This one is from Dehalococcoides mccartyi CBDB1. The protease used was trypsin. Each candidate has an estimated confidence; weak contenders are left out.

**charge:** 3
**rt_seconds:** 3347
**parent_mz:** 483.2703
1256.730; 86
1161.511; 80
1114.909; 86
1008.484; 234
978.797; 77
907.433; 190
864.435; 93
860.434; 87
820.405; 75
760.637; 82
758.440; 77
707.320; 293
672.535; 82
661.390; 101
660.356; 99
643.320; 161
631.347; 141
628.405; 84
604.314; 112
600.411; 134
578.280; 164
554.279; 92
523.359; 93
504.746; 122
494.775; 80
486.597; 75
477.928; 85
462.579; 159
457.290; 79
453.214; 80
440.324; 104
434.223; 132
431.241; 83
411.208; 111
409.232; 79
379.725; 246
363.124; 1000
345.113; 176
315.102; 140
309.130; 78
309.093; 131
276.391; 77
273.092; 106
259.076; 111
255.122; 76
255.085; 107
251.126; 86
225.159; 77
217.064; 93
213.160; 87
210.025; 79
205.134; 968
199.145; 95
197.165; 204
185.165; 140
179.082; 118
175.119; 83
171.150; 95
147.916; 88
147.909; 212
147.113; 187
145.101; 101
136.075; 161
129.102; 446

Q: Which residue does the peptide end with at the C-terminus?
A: The residue is lysine (K).

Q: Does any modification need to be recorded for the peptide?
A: Yes, as follows: oxidation on M9.

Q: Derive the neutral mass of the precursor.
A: Multiplying (m/z − 1.00728) by 3 gives a neutral mass of 1446.789 Da.

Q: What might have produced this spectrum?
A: KIVVTSLEM(ox)FHK
Confidence: confident, 99%

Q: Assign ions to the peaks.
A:
| m/z | ion |
|---|---|
| 129.102 | y1-H2O+ |
| 147.113 | y1+ |
| 225.159 | b2-NH3+ |
| 431.241 | y3+ |
| 440.324 | b4+ |
| 504.746 | y8++ |
| 523.359 | b5-H2O+ |
| 554.279 | y9++ |
| 578.280 | y4+ |
| 600.411 | a6+ |
| 628.405 | b6+ |
| 643.320 | y5-CH4SO+ |
| 660.356 | y11++ |
| 707.320 | y5+ |
| 820.405 | y6+ |
| 907.433 | y7+ |
| 1008.484 | y8+ |

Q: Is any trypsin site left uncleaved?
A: 1: after K1.